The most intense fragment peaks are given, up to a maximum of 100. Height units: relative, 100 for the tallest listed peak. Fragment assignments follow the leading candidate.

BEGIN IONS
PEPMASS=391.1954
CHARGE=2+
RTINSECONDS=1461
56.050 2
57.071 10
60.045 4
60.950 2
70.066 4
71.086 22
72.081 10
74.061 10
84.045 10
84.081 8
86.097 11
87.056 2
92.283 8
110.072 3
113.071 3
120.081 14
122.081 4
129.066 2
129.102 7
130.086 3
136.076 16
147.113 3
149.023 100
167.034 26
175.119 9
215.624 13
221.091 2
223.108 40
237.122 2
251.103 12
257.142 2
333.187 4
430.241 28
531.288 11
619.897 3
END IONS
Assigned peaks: 60.045 (a1), 70.066 (Imm-P), 74.061 (Imm-T), 136.076 (Imm-Y), 175.119 (y1), 215.624 (y4++), 223.108 (a2), 251.103 (b2), 257.142 (y5-H2O++), 333.187 (y3), 430.241 (y4), 531.288 (y5)
Top candidate: SYTPGTR [firm]
Calculated mass: 780.3766 Da; Matched intensity: 38%; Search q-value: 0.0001; Measured neutral mass: 780.376 Da; Order not fixed by the main ion series: S1-Y2, G5-T6

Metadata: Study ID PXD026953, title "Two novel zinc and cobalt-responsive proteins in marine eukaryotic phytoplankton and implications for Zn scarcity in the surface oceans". Sample conditions: organism: Thalassiosira pseudonana; strain: CCMP1335; material: whole cells; treatment: zinc added (no cobalt); time: log phase; medium: EDTA-buffered trace metal seawater medium. The proteins had been digested by trypsin. MS instrument: Q Exactive.